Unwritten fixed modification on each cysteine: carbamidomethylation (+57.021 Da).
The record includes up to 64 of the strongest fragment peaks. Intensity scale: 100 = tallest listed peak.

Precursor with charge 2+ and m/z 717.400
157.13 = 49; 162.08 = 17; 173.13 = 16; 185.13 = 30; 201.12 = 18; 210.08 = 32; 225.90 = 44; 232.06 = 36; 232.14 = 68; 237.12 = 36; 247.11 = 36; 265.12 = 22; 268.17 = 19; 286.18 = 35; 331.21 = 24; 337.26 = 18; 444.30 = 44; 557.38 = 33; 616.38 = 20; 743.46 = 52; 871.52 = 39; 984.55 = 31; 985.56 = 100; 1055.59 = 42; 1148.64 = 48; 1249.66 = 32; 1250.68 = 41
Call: AITYNQWLLVGR, probability 0.50 or ALTYNQWLLVGR, probability 0.50
The sequence fits with Ile and with Leu.
Neutral mass: 1432.785 Da
What each peak is for the first candidate: [(157.13, "a2"), (185.13, "b2"), (232.14, "y2"), (237.12, "TY-CO internal"), (247.11, "TY-H2O internal"), (265.12, "TY internal"), (268.17, "b3-H2O"), (286.18, "b3"), (331.21, "y3"), (444.30, "y4"), (557.38, "y5"), (743.46, "y6"), (871.52, "y7"), (985.56, "y8"), (1148.64, "y9"), (1249.66, "y10")]

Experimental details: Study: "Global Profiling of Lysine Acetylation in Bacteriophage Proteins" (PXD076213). Cleaved with trypsin. Peptides were fragmented with HCD and the spectra were recorded on Q Exactive HF.